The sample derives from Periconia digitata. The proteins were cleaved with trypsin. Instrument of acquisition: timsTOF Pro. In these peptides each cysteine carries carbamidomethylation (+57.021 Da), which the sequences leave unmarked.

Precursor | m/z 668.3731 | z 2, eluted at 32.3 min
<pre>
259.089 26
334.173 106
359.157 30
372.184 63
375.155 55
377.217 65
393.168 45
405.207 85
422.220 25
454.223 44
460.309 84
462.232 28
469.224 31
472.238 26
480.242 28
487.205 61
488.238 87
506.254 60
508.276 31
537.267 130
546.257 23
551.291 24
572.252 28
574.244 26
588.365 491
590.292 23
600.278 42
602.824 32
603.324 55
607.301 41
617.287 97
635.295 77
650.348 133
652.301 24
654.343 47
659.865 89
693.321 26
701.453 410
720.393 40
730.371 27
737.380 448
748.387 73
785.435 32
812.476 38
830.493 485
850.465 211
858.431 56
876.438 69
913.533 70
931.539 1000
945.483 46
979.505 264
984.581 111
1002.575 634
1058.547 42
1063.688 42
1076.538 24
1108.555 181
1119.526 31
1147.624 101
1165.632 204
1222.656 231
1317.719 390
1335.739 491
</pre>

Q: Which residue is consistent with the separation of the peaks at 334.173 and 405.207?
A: They sit 71.034 apart, and that matches alanine (A) (residue mass 71.037).

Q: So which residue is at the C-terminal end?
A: Lysine [K].

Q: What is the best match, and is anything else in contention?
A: LGYATELGASLIK
Probability: 0.99
Competing matches: none

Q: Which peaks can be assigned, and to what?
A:
m/z 460.31: y4
m/z 588.37: y6
m/z 701.45: y7
m/z 830.49: y8
m/z 931.54: y9
m/z 1002.58: y10
m/z 1165.63: y11
m/z 1222.66: y12
m/z 334.17: b3
m/z 405.21: b4
m/z 506.25: b5
m/z 635.30: b6
m/z 748.39: b7
m/z 876.44: b9
m/z 1076.54: b11
m/z 812.48: y8-18
m/z 913.53: y9-18
m/z 1147.62: y11-18
m/z 602.82: y12-18^2
m/z 603.32: y12-17^2
m/z 488.24: b5-18
m/z 617.29: b6-18
m/z 730.37: b7-18
m/z 858.43: b9-18
m/z 1058.55: b11-18
m/z 377.22: a4
m/z 607.30: a6
m/z 659.87: precursor-17^2
m/z 1335.74: precursor
Probable co-eluting peptide: DLEELSLGTTMK/2 at m/z 668.83, with y4 480.24, y5 537.27, b5 600.28, y6 650.35, y7 737.38, y8 850.47, y9 979.51